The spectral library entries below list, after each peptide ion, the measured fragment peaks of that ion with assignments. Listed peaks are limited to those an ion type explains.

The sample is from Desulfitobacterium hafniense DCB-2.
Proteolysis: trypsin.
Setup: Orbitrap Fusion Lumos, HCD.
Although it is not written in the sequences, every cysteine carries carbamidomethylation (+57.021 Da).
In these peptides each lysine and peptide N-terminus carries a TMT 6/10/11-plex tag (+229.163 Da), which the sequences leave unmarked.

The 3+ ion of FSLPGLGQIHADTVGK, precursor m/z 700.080
[
1142.689  347 (b(9))
1029.601  636 (b(8))
1001.608  237 (a(8))
956.542  395 (y(7))
901.542  445 (b(7))
844.520  267 (b(6))
819.484  746 (y(6))
816.525  151 (a(6))
748.447  653 (y(5))
731.435  702 (b(5))
633.419  574 (y(4))
577.360  999 (b(3))
566.337  105 (PGLGQI internal)
559.350  114 (b(3)-H2O)
549.368  147 (a(3))
532.371  207 (y(3))
478.775  149 (y(7)++)
464.275  479 (b(2))
453.247  98 (PGLGQ internal)
433.301  852 (y(2))
377.242  212 (b(1))
376.279  227 (y(1))
325.190  107 (PGLG internal)
268.168  118 (LPG internal)
230.172  572 (tag ion)
209.105  252 (HA internal)
155.083  118 (PG internal)
110.072  998 (imm. H)
]
Reliability: very strong, 99%

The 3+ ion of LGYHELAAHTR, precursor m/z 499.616
[
934.494  15 (y(8))
829.449  31 (b(5))
797.434  181 (y(7))
779.423  37 (y(7)-H2O)
700.405  92 (b(4))
672.410  58 (a(4))
668.390  285 (y(6))
651.364  28 (y(6)-NH3)
563.345  922 (b(3))
555.305  326 (y(5))
538.279  37 (y(5)-NH3)
535.350  419 (a(3))
484.268  141 (y(4))
472.273  26 (b(6)++ iso1)
471.771  24 (b(6)++)
467.241  28 (y(4)-NH3)
415.229  152 (b(5)++)
413.230  72 (y(3))
400.280  373 (b(2))
396.203  67 (y(3)-NH3)
393.229  23 (LAAH internal)
381.192  17 (AAHT internal)
372.285  19 (a(2))
350.706  211 (b(4)++)
343.258  82 (b(1))
315.263  37 (a(1))
310.154  17 (AHT internal)
280.143  54 (AAH internal)
276.170  65 (y(2))
267.112  32 (HE internal)
259.143  28 (y(2)-NH3)
249.101  19 (HE-H2O internal)
239.116  67 (HT internal)
230.173  89 (tag ion)
221.106  15 (HT-H2O internal)
209.105  72 (AH internal)
207.118  20 (y(3)++)
181.110  24 (AH-CO internal)
175.121  156 (y(1))
158.094  24 (y(1)-NH3)
136.077  69 (imm. Y)
110.072  999 (imm. H)
102.056  38 (imm. E)
]
Reliability: very strong, 99%

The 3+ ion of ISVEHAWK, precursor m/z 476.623
[
795.463  34 (b(5))
770.457  41 (y(4))
767.468  23 (a(5))
658.403  999 (b(4))
633.398  408 (y(3))
630.408  185 (a(4))
562.360  525 (y(2))
529.359  281 (b(3))
511.349  49 (b(3)-H2O)
501.364  108 (a(3))
433.755  25 (b(6)++)
430.290  285 (b(2))
412.280  32 (b(2)-H2O)
402.295  25 (a(2))
398.235  249 (b(5)++)
385.733  33 (y(4)++)
376.279  423 (y(1))
343.257  108 (b(1))
315.262  57 (a(1))
273.170  31 (y(2)-NH3++)
267.111  47 (EH internal)
249.100  41 (EH-H2O internal)
230.172  342 (tag ion)
209.105  56 (HA internal)
181.110  45 (HA-CO internal)
159.093  36 (imm. W)
110.072  906 (imm. H)
102.056  43 (imm. E)
]
Reliability: very strong, 99%